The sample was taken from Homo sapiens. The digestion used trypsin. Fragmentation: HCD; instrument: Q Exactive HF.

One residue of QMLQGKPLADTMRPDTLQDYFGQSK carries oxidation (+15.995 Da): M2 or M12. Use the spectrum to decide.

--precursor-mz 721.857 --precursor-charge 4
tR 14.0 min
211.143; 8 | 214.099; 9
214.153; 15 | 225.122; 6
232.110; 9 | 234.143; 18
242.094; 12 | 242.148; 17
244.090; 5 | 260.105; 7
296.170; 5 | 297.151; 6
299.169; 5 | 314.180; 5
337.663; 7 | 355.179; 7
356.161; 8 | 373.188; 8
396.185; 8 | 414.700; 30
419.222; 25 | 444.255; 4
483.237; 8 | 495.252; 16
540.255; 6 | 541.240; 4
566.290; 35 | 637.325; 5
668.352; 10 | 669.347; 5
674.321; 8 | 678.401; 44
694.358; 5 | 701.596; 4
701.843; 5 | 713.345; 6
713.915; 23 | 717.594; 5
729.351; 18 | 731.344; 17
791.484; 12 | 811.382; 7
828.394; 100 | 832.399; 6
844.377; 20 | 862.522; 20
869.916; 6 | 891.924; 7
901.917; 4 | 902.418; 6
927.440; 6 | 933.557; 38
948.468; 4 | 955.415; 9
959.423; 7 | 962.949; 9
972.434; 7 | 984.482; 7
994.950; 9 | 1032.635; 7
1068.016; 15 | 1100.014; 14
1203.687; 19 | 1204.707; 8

The evidence from b3 at 373.188, y17^2 at 994.950 and y19^2 at 1100.014 fits M12 and not M2. So it is M12: QMLQGKPLADTM(ox)RPDTLQDYFGQSK.

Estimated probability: 0.99
What each peak is:
m/z 232.110: a2
m/z 234.143: y2
m/z 242.094: b2-18
m/z 260.105: b2
m/z 299.169: internal LQG
m/z 314.180: internal QGK
m/z 355.179: b3-18
m/z 356.161: b3-17
m/z 373.188: b3
m/z 419.222: y4
m/z 483.237: b4-18
m/z 540.255: b5-18
m/z 541.240: b5-17
m/z 566.290: y5
m/z 668.352: b6-18
m/z 717.594: p-17^4
m/z 729.351: y6
m/z 844.377: y7
m/z 869.916: y15-64^2
m/z 891.924: b16-17^2
m/z 901.917: y15^2
m/z 902.418: y15^2+i
m/z 948.468: b17-17^2
m/z 955.415: y8-17
m/z 959.423: y16^2
m/z 962.949: y17-64^2
m/z 972.434: y8
m/z 994.950: y17^2
m/z 1068.016: y19-64^2
m/z 1100.014: y19^2